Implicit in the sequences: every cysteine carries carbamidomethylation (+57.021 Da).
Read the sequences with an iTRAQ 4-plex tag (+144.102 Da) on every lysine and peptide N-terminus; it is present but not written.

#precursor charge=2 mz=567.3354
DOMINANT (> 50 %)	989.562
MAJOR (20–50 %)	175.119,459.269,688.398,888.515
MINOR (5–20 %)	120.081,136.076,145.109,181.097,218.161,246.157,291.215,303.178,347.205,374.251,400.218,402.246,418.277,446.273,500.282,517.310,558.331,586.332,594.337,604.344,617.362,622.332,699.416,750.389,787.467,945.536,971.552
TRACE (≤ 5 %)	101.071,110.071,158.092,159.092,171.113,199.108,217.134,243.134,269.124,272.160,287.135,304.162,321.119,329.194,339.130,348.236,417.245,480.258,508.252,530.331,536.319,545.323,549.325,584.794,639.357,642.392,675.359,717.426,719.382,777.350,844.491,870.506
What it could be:
#1 TTVASLLER, probability 99%
Elemental formula: C46[13C]3H88N13[15N]O16; Cleavages seen: 8 of 8; Source protein: Mitochondrial potassium channel ATP-binding subunit (Abcb8, Q9CXJ4); Taxon: Mus musculus; Observed mass: 1132.656 Da; Stretches of unproven order: none
Interpreted peaks: [(888.515, "y(8)"), (175.119, "y(1)"), (688.398, "y(6)"), (787.467, "y(7)"), (218.161, "a(1)"), (617.362, "y(5)"), (145.109, "tag ion"), (246.157, "b(1)"), (586.332, "b(5)-H2O"), (699.416, "b(6)-H2O"), (347.205, "b(2)"), (517.310, "b(4)"), (604.344, "b(5)"), (446.273, "b(3)"), (558.331, "p-H2O++"), (400.218, "y(3)-NH3"), (418.277, "a(3)"), (158.092, "y(1)-NH3"), (287.135, "y(2)-NH3"), (717.426, "b(6)"), (530.331, "y(4)"), (171.113, "int(VA)"), (417.245, "y(3)"), (243.134, "int(LE)"), (329.194, "b(2)-H2O"), (304.162, "y(2)"), (272.160, "int(TVA)"), (870.506, "y(8)-H2O")]

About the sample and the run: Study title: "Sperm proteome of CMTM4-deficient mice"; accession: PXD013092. In terms of species, the sample is from Mus musculus. The sample: material: sperm; itraq mix: Cmtm4 knockout and wild type. The sample was digested using trypsin. Run on Q Exactive.